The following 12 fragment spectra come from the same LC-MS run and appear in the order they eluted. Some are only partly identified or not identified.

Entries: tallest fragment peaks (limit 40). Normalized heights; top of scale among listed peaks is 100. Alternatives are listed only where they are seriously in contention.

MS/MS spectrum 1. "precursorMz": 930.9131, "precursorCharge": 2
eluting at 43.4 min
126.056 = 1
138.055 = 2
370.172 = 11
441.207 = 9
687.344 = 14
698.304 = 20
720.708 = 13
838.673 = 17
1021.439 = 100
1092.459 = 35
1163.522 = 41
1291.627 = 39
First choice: [+26.0157]-TGAGGAEGAAAGEGAETGDASK
Confidence in the match: long shot
Precursor neutral mass: 1859.812 Da
Labelled peaks: 1021.439 [y_11], 1092.459 [y_12 +A], 1163.522 [y_13 +A], 370.172 [b_5], 441.207 [b_6 +A], 698.304 [b_9 +EGA]

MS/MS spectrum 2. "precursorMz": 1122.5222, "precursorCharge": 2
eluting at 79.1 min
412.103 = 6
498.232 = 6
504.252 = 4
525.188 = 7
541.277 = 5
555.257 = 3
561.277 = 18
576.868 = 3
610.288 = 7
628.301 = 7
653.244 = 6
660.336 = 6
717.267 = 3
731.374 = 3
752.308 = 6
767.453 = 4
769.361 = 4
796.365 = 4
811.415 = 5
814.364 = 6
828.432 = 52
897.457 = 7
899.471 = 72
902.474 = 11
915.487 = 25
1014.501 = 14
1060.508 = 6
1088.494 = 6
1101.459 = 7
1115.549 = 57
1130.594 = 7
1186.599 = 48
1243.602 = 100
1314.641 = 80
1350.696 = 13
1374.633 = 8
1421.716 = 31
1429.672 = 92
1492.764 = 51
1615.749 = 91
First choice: SGETGPVWDAGATDAPAVGNNTR selected as M+1
Confidence in the match: near certain
Monoisotopic mass: 2242.0251 Da
Precursor neutral mass: 2243.030 Da (M+1 peak)
Stretches of unproven order: S1-V7, N20-R23
Labelled peaks: 504.252 [y_4], 561.277 [y_5 +G], 660.336 [y_6 +V], 731.374 [y_7 +A], 828.432 [y_8 +P], 899.471 [y_9 +A], 1014.501 [y_10 +D], 1115.549 [y_11 +T], 1186.599 [y_12 +A], 1243.602 [y_13 +G], 1314.641 [y_14 +A], 1429.672 [y_15 +D], 1615.749 [y_16 +W], 628.301 [b_7], 814.364 [b_8 +W], 811.415 [y_8-NH3], 610.288 [b_7-H2O], 796.365 [b_8-H2O], 498.232 [int(PVWD)]

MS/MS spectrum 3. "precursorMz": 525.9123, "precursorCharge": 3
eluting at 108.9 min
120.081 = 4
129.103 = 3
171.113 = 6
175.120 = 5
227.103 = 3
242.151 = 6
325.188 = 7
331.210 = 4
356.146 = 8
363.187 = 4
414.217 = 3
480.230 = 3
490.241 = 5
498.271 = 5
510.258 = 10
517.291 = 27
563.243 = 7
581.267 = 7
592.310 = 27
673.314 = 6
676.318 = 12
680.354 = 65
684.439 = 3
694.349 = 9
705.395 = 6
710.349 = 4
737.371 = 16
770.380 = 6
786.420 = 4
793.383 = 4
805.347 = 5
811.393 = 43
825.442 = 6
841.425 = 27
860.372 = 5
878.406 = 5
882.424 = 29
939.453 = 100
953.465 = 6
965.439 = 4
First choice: IYHFDEPYFTDK selected as M+1
Confidence in the match: very likely
Monoisotopic mass: 1573.7089 Da
Precursor neutral mass: 1574.715 Da (M+1 peak)
Stretches of unproven order: I1-H3, F4-D5, T10-K12
Labelled peaks: 363.187 [y_3 +TDK], 510.258 [y_4 +F], 673.314 [y_5 +Y], 770.380 [y_6 +P], 581.267 [y_9^2+ +FDE], 414.217 [b_3 +IYH], 676.318 [b_5 +FD], 805.347 [b_6 +E], 129.103 [y_1-H2O], 120.081 [imm. F]

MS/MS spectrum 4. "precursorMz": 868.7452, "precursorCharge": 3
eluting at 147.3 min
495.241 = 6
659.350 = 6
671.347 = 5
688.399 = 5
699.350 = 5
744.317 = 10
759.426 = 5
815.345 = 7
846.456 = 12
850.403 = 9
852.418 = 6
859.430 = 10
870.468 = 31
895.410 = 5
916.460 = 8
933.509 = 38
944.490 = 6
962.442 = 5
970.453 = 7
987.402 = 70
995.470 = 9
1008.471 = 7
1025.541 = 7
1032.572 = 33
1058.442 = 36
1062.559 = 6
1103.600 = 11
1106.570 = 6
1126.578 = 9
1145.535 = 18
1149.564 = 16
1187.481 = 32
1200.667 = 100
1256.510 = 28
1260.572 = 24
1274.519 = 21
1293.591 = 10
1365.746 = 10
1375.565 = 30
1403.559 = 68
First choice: DVEREDAGDAESEPAVSSAWLLEK selected as M+1
Confidence in the match: near certain
Monoisotopic mass: 2602.2035 Da
Precursor neutral mass: 2603.214 Da (M+1 peak)
Stretches of unproven order: D1-D6, G8-D9, W20-K24
Labelled peaks: 688.399 [y_5], 759.426 [y_6 +A], 846.456 [y_7 +S], 933.509 [y_8 +S], 1032.572 [y_9 +V], 1103.600 [y_10 +A], 1200.667 [y_11 +P], 744.317 [b_6], 815.345 [b_7 +A], 987.402 [b_9 +GD], 1058.442 [b_10 +A], 1187.481 [b_11 +E], 1274.519 [b_12 +S], 1403.559 [b_13 +E], 916.460 [y_8-NH3], 1256.510 [b_12-H2O], 1375.565 [a_13]

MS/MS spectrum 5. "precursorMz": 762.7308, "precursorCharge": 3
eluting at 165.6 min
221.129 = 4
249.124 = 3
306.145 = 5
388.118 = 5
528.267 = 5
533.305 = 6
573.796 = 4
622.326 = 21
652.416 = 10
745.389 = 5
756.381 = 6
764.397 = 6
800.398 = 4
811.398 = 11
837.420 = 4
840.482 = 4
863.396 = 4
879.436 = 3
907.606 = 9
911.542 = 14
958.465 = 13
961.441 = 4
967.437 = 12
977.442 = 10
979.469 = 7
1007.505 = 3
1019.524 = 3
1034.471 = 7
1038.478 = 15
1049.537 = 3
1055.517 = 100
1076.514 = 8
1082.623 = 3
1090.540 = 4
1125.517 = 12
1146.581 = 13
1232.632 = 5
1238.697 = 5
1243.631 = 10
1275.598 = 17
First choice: NLPHAAEEDVQ[+0.9840]GIASTPGLLPR
Confidence in the match: toss-up
Not ruled out: NLPHAAEEDVQGIASTPGLLPR selected as M+1 [long shot]
Deamidation and a 13C precursor both add about 1 Da.
Precursor neutral mass: 2285.171 Da
Labelled peaks (first sequence): 652.416 [y_6], 911.542 [y_9 +AST], 977.442 [b_9], 1076.514 [b_10 +V]

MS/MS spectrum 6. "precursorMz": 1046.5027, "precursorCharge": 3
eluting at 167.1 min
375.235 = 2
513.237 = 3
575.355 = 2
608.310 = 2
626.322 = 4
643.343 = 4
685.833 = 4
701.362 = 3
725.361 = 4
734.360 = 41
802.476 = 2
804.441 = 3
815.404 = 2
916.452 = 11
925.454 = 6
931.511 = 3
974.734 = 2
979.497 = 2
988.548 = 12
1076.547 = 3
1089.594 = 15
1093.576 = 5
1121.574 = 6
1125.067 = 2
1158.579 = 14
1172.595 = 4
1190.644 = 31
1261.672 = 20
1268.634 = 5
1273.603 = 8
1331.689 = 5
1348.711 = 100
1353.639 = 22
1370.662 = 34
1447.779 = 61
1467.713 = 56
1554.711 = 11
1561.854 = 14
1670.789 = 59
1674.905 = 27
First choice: VW[+31.9898]PERPQPVFTEGDPPDLETNSLYYR
Confidence in the match: long shot
Precursor neutral mass: 3136.486 Da
Labelled peaks: 701.362 [y_5], 815.404 [y_6 +N], 916.452 [y_7 +T], 1158.579 [y_9 +LE], 1273.603 [y_10 +D], 1370.662 [y_11 +P], 685.833 [y_11^2+], 1467.713 [y_12 +P], 734.360 [y_12^2+], 925.454 [b_7], 1121.574 [b_9 +PV], 1268.634 [b_10 +F], 1670.789 [b_14], 1353.639 [y_11-NH3], 725.361 [y_12-H2O^2+], 1093.576 [a_9]

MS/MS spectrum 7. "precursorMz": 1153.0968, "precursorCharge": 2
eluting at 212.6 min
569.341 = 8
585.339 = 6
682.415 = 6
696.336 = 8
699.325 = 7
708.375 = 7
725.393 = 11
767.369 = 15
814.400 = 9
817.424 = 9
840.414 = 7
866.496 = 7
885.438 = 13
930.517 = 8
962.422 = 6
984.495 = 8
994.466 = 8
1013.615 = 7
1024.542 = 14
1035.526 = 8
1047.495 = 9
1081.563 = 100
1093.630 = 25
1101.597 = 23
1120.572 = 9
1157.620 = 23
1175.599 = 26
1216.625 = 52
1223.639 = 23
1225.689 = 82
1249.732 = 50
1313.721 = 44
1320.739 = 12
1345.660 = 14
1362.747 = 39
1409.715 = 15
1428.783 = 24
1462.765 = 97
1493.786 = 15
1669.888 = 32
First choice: GQNLSASDFAGVNILTM[+15.9949]PIPSR selected as M+1
Confidence in the match: toss-up
Not ruled out: NDLDAVALMHPDGSAVVVVLNR [long shot]
The evidence is split between these peptides.
Precursor neutral mass: 2304.179 Da (M+1 peak)
Labelled peaks (first sequence): 569.341 [y_5], 817.424 [y_7 +TM[+15.9949]], 930.517 [y_8 +L], 1157.620 [y_10 +NI], 1313.721 [y_12 +GV], 1093.630 [y_10-CH4SO], 1249.732 [y_12-CH4SO], 1669.888 [y_16-CH4SO]

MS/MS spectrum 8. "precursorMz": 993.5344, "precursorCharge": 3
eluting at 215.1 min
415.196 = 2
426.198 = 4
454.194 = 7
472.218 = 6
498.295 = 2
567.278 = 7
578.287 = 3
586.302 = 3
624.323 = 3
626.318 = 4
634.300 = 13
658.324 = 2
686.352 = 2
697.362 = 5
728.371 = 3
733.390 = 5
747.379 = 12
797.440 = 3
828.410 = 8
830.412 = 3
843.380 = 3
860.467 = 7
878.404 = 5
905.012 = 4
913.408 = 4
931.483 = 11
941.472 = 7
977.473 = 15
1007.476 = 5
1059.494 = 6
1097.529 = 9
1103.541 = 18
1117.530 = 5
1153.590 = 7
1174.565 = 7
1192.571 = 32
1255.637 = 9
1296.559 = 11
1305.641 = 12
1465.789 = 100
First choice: GSAEAQEGDVLILTKPLGTGVIMAGHVEGK selected as M+1
Confidence in the match: toss-up
Precursor neutral mass: 2977.581 Da (M+1 peak)
Labelled peaks: 626.318 [y_6], 697.362 [y_7 +A], 828.410 [y_8 +M], 941.472 [y_9 +I], 1255.637 [y_13], 1465.789 [y_15 +PL], 733.390 [y_15^2+], 797.440 [y_16^2+ +K]

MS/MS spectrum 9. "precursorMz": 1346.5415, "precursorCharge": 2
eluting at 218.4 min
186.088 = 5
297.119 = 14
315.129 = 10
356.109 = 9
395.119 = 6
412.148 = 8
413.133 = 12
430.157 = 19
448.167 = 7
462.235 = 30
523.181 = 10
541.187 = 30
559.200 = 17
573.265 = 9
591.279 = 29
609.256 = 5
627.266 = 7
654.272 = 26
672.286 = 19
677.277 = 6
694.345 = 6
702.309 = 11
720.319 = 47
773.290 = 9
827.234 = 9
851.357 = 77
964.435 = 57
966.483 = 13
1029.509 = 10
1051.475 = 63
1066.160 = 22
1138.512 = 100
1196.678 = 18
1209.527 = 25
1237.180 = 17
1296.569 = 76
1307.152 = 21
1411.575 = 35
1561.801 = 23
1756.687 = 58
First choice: EDEGQLFDDDDDSASSLMEEWEK selected as M+2
Confidence in the match: near certain
Monoisotopic mass: 2689.0497 Da
Precursor neutral mass: 2691.068 Da (M+2 peak)
Stretches of unproven order: E1-Q5, F7-D8, W21-K23
Labelled peaks: 462.235 [y_3 +WEK], 591.279 [y_4 +E], 720.319 [y_5 +E], 851.357 [y_6 +M], 964.435 [y_7 +L], 1051.475 [y_8 +S], 1138.512 [y_9 +S], 1209.527 [y_10 +A], 1296.569 [y_11 +S], 1756.687 [y_15], 559.200 [b_5], 672.286 [b_6 +L], 573.265 [y_4-H2O], 702.309 [y_5-H2O], 356.109 [b_3-H2O], 413.133 [b_4-H2O], 541.187 [b_5-H2O], 654.272 [b_6-H2O], 186.088 [int(GQ)], 297.119 [int(EGQ-H2O)], 315.129 [int(EGQ)], 430.157 [int(DEGQ)]

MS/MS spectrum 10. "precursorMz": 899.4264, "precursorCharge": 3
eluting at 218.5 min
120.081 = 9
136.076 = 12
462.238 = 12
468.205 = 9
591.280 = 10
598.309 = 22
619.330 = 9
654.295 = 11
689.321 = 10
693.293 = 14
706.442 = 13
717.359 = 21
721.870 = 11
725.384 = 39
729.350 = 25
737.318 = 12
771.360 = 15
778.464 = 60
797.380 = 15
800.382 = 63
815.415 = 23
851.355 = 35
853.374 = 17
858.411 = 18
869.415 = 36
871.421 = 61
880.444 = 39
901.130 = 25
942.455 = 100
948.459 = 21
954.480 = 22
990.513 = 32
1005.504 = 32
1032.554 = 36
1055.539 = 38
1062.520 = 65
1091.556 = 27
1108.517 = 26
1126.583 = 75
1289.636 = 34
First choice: IAVAEFVGC[+57.0215]DNETYALAAAMGGTHAR selected as M+1
Confidence in the match: likely
Not ruled out: IAVAEFVGC[+57.0215]DN[+0.9840]ETYALAAAMGGTHAR [long shot]
Deamidation and a 13C precursor both add about 1 Da.
Precursor neutral mass: 2695.257 Da (M+1 peak)
Labelled peaks (first sequence): 598.309 [y_6], 729.350 [y_7 +M], 800.382 [y_8 +A], 871.421 [y_9 +A], 942.455 [y_10 +A], 1055.539 [y_11 +L], 1126.583 [y_12 +A], 1289.636 [y_13 +Y], 120.081 [imm. F], 136.076 [imm. Y]

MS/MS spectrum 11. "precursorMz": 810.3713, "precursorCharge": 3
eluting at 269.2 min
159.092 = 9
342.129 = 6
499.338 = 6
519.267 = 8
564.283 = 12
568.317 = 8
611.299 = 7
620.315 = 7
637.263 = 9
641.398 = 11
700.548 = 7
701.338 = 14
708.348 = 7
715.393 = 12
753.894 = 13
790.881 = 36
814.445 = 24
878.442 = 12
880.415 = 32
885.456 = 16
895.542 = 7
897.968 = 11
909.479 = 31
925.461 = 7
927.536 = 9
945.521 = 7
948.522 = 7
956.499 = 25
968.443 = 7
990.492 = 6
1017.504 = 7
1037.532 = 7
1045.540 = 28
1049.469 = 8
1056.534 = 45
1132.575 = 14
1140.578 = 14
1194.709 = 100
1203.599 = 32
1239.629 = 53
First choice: EWWM[+15.9949]TVPEDPWAALHAGAW[+31.9898]K
Confidence in the match: long shot
Precursor neutral mass: 2428.092 Da
Labelled peaks: 564.283 [y_5], 701.338 [y_6 +H], 885.456 [y_8 +AL], 956.499 [y_9 +A], 1239.629 [y_11 +PW], 620.315 [y_11^2+], 790.881 [y_14^2+ +PED], 342.129 [int(PED)], 159.092 [imm. W]

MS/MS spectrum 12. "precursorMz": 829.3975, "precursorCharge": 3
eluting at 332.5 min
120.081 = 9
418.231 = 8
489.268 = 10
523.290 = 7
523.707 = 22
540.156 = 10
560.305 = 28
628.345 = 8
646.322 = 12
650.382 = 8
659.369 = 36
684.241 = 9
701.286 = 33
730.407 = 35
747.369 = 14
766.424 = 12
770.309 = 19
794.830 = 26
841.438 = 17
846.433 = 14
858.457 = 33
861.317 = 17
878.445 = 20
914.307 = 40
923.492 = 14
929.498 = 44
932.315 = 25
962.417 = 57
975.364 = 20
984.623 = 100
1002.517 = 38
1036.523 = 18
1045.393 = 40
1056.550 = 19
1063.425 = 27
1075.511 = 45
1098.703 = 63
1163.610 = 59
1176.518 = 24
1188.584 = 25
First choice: EGIHC[+47.9847]NM[+15.9949]TLLFSFAQAVAAAEAK
Confidence in the match: long shot
Precursor neutral mass: 2485.171 Da
Labelled peaks: 418.231 [y_4], 489.268 [y_5 +A], 560.305 [y_6 +A], 659.369 [y_7 +V], 730.407 [y_8 +A], 858.457 [y_9 +Q], 929.498 [y_10 +A], 1163.610 [y_12 +SF], 1063.425 [b_9], 1176.518 [b_10 +L], 841.438 [y_9-NH3], 684.241 [b_6-H2O], 932.315 [b_8-H2O], 1045.393 [b_9-H2O], 523.707 [b_9-NH3^2+], 120.081 [imm. F]

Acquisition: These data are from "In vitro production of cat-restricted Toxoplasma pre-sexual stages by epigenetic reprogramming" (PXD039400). Species in the dataset: Homo sapiens and Toxoplasma gondii RH. Sample details: strain: RH AP2XII-1 mAID / AP2XI-2 mAID; material: infected human foreskin fibroblast cells; genotype: AP2XII-1 and AP2XI-2 conditional double knockdown (auxin-inducible degron); treatment: indole-3-acetic acid (AP2 depletion); time: 48 h; medium: DMEM with 10% fetal bovine serum. Digestion: trypsin. Instrument: Q Exactive HF.